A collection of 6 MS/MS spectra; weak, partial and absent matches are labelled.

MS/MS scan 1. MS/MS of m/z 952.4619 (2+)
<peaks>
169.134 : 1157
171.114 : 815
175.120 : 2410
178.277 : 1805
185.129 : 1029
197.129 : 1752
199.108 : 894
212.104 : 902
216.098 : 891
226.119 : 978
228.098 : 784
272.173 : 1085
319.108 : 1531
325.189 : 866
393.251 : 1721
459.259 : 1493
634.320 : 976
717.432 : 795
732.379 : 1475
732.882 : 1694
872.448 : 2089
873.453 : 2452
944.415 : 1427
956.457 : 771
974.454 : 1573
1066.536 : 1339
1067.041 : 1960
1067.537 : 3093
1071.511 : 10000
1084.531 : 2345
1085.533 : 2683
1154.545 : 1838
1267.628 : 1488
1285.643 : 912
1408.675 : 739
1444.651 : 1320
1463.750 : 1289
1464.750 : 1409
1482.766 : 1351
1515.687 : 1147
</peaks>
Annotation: no ion series assigned
Peptide call: unassigned

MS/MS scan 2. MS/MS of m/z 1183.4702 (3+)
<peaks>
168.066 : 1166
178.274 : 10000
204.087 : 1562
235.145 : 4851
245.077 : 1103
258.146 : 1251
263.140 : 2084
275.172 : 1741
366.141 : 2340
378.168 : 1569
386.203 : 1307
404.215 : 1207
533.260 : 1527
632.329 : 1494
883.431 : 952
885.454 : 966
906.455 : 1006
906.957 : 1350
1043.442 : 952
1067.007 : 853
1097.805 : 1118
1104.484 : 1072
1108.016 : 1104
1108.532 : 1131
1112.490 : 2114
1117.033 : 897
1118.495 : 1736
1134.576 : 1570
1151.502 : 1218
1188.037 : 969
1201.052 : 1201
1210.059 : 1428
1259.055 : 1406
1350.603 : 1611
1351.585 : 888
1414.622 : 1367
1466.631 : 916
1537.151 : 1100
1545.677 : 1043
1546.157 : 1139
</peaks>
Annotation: no ion series assigned
Peptide call: no reliable match

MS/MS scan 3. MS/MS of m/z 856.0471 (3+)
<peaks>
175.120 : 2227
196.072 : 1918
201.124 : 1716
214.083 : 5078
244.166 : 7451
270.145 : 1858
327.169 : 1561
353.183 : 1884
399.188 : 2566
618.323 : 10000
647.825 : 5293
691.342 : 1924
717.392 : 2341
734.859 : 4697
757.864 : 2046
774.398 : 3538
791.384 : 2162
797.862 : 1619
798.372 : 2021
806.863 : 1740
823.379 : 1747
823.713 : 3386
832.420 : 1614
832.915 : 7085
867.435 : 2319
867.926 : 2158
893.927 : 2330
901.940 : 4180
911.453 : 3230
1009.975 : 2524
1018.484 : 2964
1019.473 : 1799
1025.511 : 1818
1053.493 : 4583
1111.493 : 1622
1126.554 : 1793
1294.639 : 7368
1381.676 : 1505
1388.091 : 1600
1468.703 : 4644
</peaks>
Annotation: no ion series assigned
Peptide call: unknown

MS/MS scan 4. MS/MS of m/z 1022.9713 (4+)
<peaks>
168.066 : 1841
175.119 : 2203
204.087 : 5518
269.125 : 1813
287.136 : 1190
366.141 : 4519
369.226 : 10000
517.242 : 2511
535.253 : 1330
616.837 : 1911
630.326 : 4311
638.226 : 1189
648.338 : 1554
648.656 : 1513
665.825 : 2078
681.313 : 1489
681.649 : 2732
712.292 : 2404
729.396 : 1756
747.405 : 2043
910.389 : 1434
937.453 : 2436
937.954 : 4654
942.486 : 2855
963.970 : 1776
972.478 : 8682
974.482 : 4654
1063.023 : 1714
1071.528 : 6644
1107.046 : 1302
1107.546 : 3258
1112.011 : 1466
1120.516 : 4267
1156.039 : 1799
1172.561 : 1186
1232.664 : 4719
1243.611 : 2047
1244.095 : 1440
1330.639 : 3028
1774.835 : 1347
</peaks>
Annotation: no ion series assigned
Peptide call: not identified

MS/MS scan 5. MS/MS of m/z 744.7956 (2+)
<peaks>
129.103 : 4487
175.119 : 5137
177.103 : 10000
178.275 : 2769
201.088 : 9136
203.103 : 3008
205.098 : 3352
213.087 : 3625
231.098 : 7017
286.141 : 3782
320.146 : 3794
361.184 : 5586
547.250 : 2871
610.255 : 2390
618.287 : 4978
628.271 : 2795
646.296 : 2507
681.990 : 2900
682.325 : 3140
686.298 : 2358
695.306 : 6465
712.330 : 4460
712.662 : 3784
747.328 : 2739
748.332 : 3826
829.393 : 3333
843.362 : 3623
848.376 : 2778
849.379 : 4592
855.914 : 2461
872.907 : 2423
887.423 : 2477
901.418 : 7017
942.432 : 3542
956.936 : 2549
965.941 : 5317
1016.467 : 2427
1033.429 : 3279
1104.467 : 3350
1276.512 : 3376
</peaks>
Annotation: no ion series assigned
Peptide call: unassigned

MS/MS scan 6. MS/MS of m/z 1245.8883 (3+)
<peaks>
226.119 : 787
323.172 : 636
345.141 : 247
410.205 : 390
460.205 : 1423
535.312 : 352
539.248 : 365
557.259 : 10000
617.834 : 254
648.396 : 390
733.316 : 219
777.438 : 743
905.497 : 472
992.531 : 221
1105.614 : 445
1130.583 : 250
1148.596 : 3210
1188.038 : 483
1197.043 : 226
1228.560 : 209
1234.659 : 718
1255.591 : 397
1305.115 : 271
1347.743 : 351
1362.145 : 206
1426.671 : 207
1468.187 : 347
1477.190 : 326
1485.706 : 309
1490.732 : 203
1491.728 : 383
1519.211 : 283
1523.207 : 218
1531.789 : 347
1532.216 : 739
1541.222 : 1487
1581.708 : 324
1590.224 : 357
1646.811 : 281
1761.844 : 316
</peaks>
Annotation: [(460.205, "y4"), (557.259, "y5"), (535.312, "b4"), (648.396, "b5"), (777.438, "b6"), (905.497, "b8"), (992.531, "b9"), (1105.614, "b10"), (1234.659, "b11"), (617.834, "b11^2"), (1347.743, "b12"), (1590.224, "b28^2"), (345.141, "y3-H2O"), (539.248, "y5-H2O"), (1531.789, "b14-H3PO4"), (1761.844, "b16-H3PO4"), (1255.591, "b23-H3PO4^2"), (1305.115, "b24-H3PO4^2"), (1362.145, "b25-H3PO4^2"), (1426.671, "b26-H3PO4^2"), (1477.190, "b27-H3PO4^2"), (1541.222, "b28-H3PO4^2"), (1581.708, "b28-NH3^2"), (226.119, "int QP"), (323.172, "int QPP"), (410.205, "int PPQS")]
Peptide call: RQLHLEGASLELS[+79.9663]DDDTESKTSDVNETQPPQSE
Conf.: 70%
Other possibilities: RQLHLEGASLELSDDDTES[+79.9663]KTSDVNETQPPQSE - 10%; RQLHLEGASLELSDDDTESKTS[+79.9663]DVNETQPPQSE - 10%

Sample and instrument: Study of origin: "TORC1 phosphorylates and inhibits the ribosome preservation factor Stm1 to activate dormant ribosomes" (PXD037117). The study covers Saccharomyces cerevisiae and Homo sapiens. Run on Orbitrap Fusion Lumos.